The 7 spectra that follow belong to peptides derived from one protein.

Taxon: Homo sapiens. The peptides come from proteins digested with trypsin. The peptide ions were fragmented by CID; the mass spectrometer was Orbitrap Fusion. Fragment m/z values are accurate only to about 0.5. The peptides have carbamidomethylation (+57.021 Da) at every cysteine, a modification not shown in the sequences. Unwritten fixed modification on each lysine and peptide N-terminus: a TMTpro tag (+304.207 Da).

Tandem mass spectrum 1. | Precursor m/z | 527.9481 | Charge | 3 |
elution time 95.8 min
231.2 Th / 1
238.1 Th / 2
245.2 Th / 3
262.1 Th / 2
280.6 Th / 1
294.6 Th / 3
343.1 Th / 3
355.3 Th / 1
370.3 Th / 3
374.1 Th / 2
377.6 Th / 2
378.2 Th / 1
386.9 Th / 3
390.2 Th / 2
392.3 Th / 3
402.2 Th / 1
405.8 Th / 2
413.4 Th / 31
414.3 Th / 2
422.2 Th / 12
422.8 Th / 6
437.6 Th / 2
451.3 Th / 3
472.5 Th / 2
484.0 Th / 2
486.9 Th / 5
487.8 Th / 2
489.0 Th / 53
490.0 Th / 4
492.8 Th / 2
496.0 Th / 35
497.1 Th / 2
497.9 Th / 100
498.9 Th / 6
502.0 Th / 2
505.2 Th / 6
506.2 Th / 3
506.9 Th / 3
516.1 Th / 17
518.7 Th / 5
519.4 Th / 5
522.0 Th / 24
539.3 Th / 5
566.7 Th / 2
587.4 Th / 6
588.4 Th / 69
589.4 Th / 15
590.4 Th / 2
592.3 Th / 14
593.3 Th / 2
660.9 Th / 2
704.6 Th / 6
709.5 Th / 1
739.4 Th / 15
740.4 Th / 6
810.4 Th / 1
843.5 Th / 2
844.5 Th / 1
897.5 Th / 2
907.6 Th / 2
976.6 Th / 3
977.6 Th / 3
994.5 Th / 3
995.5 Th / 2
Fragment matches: [(262.1, "y2 +SR"), (505.2, "y4 +DQ"), (592.3, "y5 +S"), (739.4, "y6 +F"), (370.3, "y6²⁺"), (810.4, "y7 +A"), (994.5, "y9 +PS"), (497.9, "y9²⁺"), (392.3, "b1 +S"), (588.4, "b3 +PV"), (843.5, "b6 +PSA"), (422.2, "b6²⁺"), (496.0, "b7²⁺ +F"), (539.3, "b8²⁺ +S"), (489.0, "y9-H2O²⁺"), (413.4, "b6-H2O²⁺"), (486.9, "b7-H2O²⁺"), (522.0, "precursor-H2O³⁺"), (589.4, "b3 13C"), (593.3, "y5 13C"), (740.4, "y6 13C"), (995.5, "y9 13C")]
Best candidate: SPVPSAFSDQSR
Probability correct: 99%
Also possible: n/a

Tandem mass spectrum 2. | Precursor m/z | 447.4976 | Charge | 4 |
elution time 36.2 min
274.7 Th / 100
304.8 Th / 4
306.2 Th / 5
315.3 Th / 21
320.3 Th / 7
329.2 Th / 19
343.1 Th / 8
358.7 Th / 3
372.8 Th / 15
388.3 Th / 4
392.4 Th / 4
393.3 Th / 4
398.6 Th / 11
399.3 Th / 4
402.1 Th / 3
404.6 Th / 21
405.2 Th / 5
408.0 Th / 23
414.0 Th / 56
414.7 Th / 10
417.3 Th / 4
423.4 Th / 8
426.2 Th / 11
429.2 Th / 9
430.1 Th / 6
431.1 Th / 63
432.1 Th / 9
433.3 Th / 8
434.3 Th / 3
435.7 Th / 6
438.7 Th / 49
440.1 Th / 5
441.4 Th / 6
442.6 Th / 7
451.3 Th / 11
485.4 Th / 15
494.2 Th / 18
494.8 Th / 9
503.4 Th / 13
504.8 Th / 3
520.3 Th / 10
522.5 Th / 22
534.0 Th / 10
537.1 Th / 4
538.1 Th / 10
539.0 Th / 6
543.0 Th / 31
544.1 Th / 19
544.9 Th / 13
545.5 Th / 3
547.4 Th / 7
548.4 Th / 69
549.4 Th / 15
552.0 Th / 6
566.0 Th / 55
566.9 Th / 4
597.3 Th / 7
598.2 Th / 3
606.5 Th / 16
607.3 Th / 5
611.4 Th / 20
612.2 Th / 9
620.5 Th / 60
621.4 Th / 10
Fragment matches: [(451.3, "y1 +K"), (548.4, "y2 +P"), (274.7, "y2²⁺"), (522.5, "y7²⁺"), (566.0, "y8²⁺ +S"), (520.3, "b2 +QS"), (329.2, "b3²⁺ +H"), (372.8, "b4²⁺ +S"), (620.5, "b9²⁺"), (414.0, "b9³⁺"), (543.0, "b8-H2O²⁺"), (405.2, "a1"), (503.4, "b7²⁺ or b2-NH3"), (549.4, "y2 13C")]
Best candidate: QSHSSSSPHPK
Probability correct: 99%
Also possible: n/a

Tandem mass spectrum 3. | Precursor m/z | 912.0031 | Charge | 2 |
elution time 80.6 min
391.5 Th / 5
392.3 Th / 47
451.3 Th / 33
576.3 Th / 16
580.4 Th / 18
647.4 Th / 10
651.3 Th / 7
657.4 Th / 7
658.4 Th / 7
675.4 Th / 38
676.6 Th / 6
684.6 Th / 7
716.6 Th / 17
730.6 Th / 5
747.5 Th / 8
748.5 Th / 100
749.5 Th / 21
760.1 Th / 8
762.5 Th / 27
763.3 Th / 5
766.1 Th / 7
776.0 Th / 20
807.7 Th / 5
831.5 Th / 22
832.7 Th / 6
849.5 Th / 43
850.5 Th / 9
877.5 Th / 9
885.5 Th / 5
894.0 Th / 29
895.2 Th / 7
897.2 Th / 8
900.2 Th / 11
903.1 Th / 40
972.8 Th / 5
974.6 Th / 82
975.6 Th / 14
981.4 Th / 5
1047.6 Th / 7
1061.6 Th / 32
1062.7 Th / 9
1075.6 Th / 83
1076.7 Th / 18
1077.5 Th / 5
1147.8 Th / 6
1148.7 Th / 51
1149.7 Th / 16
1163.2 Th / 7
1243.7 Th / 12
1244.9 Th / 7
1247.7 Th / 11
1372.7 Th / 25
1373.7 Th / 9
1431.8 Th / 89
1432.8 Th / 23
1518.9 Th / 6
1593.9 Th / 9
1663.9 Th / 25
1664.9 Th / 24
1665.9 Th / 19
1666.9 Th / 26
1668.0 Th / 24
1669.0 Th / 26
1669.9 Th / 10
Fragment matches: [(451.3, "y1 +K"), (580.4, "y2 +E"), (651.3, "y3 +A"), (748.5, "y4 +P"), (877.5, "y5 +E"), (974.6, "y6 +P"), (1061.6, "y7 +S"), (1148.7, "y8 +S"), (1247.7, "y9 +V"), (1431.8, "y11 +PS"), (716.6, "y11²⁺"), (392.3, "b1 +S"), (576.3, "b3 +PS"), (675.4, "b4 +V"), (762.5, "b5 +S"), (849.5, "b6 +S"), (1075.6, "b8 +PE"), (1243.7, "b10 +PA"), (1372.7, "b11 +E"), (730.6, "y4-H2O"), (657.4, "b4-H2O"), (831.5, "b6-H2O"), (647.4, "a4"), (1047.6, "a8"), (903.1, "precursor-H2O²⁺"), (676.6, "b4 13C"), (749.5, "y4 13C"), (763.3, "b5 13C"), (832.7, "b6-H2O 13C"), (850.5, "b6 13C"), (975.6, "y6 13C"), (1062.7, "y7 13C"), (1076.7, "b8 13C"), (1149.7, "y8 13C"), (1373.7, "b11 13C"), (1432.8, "y11 13C")]
Best candidate: SPSVSSPEPAEK
Probability correct: 99%
Also possible: n/a

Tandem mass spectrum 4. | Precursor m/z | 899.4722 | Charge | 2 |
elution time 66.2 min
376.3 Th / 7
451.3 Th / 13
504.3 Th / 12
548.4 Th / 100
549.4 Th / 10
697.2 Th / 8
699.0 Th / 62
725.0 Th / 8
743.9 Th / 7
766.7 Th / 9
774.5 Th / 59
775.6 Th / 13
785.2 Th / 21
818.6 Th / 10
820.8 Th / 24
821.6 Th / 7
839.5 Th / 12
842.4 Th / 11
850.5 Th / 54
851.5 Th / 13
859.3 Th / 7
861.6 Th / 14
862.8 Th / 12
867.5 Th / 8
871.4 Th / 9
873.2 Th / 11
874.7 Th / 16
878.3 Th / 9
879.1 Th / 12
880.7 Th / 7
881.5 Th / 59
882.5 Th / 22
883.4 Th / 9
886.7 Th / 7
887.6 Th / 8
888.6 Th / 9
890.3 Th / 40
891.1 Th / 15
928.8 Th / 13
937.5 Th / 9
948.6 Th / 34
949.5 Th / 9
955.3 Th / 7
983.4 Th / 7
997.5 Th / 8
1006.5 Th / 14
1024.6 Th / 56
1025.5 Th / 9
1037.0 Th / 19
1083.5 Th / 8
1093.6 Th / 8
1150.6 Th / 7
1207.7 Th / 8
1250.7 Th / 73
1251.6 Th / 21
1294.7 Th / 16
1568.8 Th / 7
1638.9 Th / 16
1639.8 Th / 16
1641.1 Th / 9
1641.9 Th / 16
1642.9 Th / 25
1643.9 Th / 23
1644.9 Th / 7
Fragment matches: [(451.3, "y1 +K"), (548.4, "y2 +P"), (774.5, "y4 +PE"), (861.6, "y5 +S"), (948.6, "y6 +S"), (1150.6, "y8 +SD"), (1207.7, "y9 +G"), (1294.7, "y10 +S"), (376.3, "b1 +A"), (504.3, "b2 +Q"), (850.5, "b6"), (937.5, "b7 +S"), (1024.6, "b8 +S"), (1250.7, "b10 +PE"), (1006.5, "b8-H2O"), (1093.6, "a9"), (890.3, "precursor-H2O²⁺"), (549.4, "y2 13C"), (775.6, "y4 13C"), (851.5, "b6 13C"), (949.5, "y6 13C"), (1025.5, "b8 13C"), (1251.6, "b10 13C")]
Best candidate: AQSGSDSSPEPK
Probability correct: 99%
Also possible: n/a

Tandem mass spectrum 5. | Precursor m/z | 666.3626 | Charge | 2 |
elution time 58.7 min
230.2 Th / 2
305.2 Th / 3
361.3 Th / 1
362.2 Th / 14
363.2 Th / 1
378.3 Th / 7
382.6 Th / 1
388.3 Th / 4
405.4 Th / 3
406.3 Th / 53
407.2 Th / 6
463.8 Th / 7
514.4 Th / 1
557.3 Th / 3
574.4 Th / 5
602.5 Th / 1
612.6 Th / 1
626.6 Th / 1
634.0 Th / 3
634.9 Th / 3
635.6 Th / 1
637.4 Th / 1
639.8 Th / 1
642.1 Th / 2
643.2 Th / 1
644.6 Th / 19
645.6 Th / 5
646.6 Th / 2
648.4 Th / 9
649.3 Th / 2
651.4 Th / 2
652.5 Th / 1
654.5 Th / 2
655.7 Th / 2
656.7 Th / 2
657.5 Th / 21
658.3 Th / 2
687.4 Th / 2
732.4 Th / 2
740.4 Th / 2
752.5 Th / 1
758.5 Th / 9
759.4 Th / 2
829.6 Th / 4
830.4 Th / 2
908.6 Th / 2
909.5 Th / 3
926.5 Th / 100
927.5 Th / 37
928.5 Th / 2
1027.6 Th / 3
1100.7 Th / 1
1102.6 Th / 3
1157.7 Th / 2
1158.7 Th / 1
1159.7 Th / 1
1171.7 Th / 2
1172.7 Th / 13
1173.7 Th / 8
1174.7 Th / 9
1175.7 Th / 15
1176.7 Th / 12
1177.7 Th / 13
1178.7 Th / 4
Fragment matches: [(574.4, "y5"), (732.4, "y7 +SA"), (829.6, "y8 +P"), (926.5, "y9 +P"), (463.8, "y9²⁺"), (406.3, "b1 +T"), (758.5, "b5"), (1157.7, "b9"), (557.3, "y5-NH3"), (908.6, "y9-H2O"), (909.5, "y9-NH3"), (378.3, "a1"), (657.5, "precursor-H2O²⁺"), (407.2, "b1 13C"), (759.4, "b5 13C"), (830.4, "y8 13C"), (927.5, "y9 13C"), (1158.7, "b9 13C")]
Best candidate: TPPSAPSQSR
Probability correct: 99%
Also possible: n/a

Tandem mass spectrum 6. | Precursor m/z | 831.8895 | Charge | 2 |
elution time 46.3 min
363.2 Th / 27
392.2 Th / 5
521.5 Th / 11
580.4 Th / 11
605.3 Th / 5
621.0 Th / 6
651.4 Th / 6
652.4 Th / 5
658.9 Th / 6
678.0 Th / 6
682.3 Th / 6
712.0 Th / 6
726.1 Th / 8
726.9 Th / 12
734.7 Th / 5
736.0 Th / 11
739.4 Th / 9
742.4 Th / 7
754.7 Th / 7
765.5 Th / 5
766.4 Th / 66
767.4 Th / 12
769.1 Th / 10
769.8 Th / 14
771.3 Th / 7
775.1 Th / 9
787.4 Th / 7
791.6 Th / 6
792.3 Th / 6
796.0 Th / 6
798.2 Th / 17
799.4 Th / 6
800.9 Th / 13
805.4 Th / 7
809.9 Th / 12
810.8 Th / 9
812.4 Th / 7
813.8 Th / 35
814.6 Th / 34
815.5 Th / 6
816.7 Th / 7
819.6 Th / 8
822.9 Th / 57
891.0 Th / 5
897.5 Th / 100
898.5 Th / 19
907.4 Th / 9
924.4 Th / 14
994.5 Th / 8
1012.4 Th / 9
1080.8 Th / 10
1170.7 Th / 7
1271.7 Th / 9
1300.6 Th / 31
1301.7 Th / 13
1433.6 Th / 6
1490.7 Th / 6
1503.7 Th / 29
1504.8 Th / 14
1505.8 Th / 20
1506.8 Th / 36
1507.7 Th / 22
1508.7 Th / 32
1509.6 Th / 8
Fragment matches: [(363.2, "y3 +TSR"), (739.4, "y7"), (897.5, "y9 +SA"), (1012.4, "y10 +D"), (1170.7, "y12 +SA"), (1271.7, "y13 +T"), (392.2, "b1 +S"), (580.4, "b3 +TS"), (651.4, "b4 +A"), (766.4, "b5 +D"), (924.4, "b7 +SA"), (1300.6, "b11"), (792.3, "y8-H2O"), (822.9, "precursor-H2O²⁺"), (767.4, "b5 13C"), (898.5, "y9 13C"), (1301.7, "b11 13C")]
Best candidate: STSADSASSSDTSR
Probability correct: 99%
Also possible: n/a

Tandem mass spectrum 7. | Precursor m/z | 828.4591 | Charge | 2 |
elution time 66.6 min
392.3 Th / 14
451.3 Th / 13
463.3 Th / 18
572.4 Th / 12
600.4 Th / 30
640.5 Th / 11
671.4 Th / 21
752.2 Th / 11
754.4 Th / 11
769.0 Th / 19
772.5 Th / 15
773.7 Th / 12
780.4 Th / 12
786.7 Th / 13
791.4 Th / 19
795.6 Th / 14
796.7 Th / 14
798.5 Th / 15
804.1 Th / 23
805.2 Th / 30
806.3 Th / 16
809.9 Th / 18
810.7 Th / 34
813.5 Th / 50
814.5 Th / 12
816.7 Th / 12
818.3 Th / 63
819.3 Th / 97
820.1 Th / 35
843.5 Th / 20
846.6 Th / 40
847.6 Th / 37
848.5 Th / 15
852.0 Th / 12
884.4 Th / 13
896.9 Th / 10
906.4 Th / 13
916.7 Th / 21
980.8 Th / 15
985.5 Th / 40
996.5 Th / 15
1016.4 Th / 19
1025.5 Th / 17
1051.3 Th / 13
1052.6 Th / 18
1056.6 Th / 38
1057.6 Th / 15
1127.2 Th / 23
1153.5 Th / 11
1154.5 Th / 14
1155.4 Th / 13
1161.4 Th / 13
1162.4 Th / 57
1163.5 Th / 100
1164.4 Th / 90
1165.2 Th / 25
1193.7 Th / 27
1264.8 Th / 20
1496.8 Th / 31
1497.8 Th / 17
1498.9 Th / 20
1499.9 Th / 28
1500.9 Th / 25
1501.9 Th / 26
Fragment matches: [(813.5, "y8"), (884.4, "y9 +A"), (985.5, "y10 +T"), (1056.6, "y11 +A"), (1193.7, "y12 +H"), (1264.8, "y13 +A"), (392.3, "b1 +S"), (463.3, "b2 +A"), (600.4, "b3 +H"), (671.4, "b4 +A"), (772.5, "b5 +T"), (843.5, "b6 +A"), (754.4, "b5-H2O"), (572.4, "a3"), (819.3, "precursor-H2O²⁺"), (814.5, "y8 13C"), (1057.6, "y11 13C")]
Best candidate: SAHATAPVNIAGSR
Probability correct: 99%
Also possible: n/a

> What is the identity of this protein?
Serine/arginine repetitive matrix protein 2 (SRRM2, Q9UQ35).